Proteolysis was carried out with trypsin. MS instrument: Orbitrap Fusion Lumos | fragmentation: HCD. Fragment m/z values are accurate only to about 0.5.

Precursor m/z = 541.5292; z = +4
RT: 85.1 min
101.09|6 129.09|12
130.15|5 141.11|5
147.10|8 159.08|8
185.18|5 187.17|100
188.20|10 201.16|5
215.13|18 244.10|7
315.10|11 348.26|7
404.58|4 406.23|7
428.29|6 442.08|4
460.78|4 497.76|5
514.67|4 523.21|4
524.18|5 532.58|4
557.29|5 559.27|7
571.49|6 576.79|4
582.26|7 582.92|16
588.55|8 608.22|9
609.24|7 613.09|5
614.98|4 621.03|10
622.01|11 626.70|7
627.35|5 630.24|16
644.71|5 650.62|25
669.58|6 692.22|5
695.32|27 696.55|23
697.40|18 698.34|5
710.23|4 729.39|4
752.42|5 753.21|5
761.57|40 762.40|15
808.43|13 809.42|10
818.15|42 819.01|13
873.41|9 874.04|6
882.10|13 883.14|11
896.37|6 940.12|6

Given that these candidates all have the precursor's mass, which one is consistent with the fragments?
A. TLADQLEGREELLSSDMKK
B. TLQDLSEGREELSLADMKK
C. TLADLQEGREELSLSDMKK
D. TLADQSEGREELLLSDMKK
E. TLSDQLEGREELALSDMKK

(A)

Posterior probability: 99%
Ions assigned:
  129.09 y1-18
  147.10 y1
  187.17 a2
  215.13 b2
  406.23 y3
  557.29 b10^2
  588.55 y15^3
  608.22 y5
  622.01 b11^2
  650.62 y17^3
  695.32 y6
  761.57 y13^2
  808.43 y7
  818.15 y14^2
  882.10 y15^2